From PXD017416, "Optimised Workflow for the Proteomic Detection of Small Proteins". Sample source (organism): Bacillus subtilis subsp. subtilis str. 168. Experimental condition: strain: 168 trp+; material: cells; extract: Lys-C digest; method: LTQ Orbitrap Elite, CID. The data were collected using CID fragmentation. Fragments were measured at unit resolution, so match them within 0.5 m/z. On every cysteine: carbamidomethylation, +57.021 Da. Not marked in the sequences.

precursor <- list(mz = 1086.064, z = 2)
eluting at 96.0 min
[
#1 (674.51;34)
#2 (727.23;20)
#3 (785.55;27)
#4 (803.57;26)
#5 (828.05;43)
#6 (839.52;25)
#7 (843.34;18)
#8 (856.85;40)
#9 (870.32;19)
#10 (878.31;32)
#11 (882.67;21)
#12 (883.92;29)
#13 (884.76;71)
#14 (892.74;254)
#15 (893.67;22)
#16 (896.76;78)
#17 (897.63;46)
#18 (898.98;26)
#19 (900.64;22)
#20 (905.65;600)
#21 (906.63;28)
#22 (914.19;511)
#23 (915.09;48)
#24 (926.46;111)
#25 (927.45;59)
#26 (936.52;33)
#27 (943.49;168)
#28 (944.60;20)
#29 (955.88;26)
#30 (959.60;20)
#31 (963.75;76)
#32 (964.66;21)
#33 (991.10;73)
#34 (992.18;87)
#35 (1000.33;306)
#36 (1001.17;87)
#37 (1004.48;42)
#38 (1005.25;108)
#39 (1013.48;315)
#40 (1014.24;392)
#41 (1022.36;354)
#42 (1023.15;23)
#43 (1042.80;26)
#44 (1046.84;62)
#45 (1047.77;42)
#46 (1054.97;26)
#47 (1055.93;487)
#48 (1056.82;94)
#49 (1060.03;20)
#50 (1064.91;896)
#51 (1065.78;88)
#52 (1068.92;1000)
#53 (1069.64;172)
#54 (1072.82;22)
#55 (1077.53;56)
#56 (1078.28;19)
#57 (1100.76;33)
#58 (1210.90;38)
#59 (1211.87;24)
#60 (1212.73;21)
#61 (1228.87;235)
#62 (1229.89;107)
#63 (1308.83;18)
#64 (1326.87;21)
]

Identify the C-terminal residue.
It is lysine (K).

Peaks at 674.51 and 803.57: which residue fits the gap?
The spacing comes out at 129.06. That corresponds to glutamate (E), residue mass 129.04.

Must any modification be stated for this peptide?
Yes, the peptide bears carbamylation on the N-terminus.

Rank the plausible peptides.
[+43.0058]-EANVSFHDRLREITDVVK [0.85]

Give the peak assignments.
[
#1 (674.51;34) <y6>
#2 (727.23;20) <?>
#3 (785.55;27) <?>
#4 (803.57;26) <y7>
#5 (828.05;43) <?>
#6 (839.52;25) <?>
#7 (843.34;18) <?>
#8 (856.85;40) <?>
#9 (870.32;19) <?>
#10 (878.31;32) <?>
#11 (882.67;21) <?>
#12 (883.92;29) <?>
#13 (884.76;71) <?>
#14 (892.74;254) <?>
#15 (893.67;22) <?>
#16 (896.76;78) <?>
#17 (897.63;46) <?>
#18 (898.98;26) <?>
#19 (900.64;22) <?>
#20 (905.65;600) <?>
#21 (906.63;28) <?>
#22 (914.19;511) <b15^2>
#23 (915.09;48) <?>
#24 (926.46;111) <b8-NH3>
#25 (927.45;59) <b8-NH3 13C>
#26 (936.52;33) <?>
#27 (943.49;168) <b8>
#28 (944.60;20) <b8 13C>
#29 (955.88;26) <?>
#30 (959.60;20) <y8>
#31 (963.75;76) <?>
#32 (964.66;21) <?>
#33 (991.10;73) <?>
#34 (992.18;87) <?>
#35 (1000.33;306) <y17^2>
#36 (1001.17;87) <?>
#37 (1004.48;42) <?>
#38 (1005.25;108) <?>
#39 (1013.48;315) <?>
#40 (1014.24;392) <?>
#41 (1022.36;354) <?>
#42 (1023.15;23) <?>
#43 (1042.80;26) <?>
#44 (1046.84;62) <?>
#45 (1047.77;42) <?>
#46 (1054.97;26) <?>
#47 (1055.93;487) <?>
#48 (1056.82;94) <?>
#49 (1060.03;20) <?>
#50 (1064.91;896) <?>
#51 (1065.78;88) <?>
#52 (1068.92;1000) <?>
#53 (1069.64;172) <?>
#54 (1072.82;22) <?>
#55 (1077.53;56) <?>
#56 (1078.28;19) <?>
#57 (1100.76;33) <?>
#58 (1210.90;38) <?>
#59 (1211.87;24) <?>
#60 (1212.73;21) <?>
#61 (1228.87;235) <y10>
#62 (1229.89;107) <y10 13C>
#63 (1308.83;18) <?>
#64 (1326.87;21) <?>
]

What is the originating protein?
Transaldolase (tal, P19669), residues 35 to 52.

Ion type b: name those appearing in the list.
b8 and b15.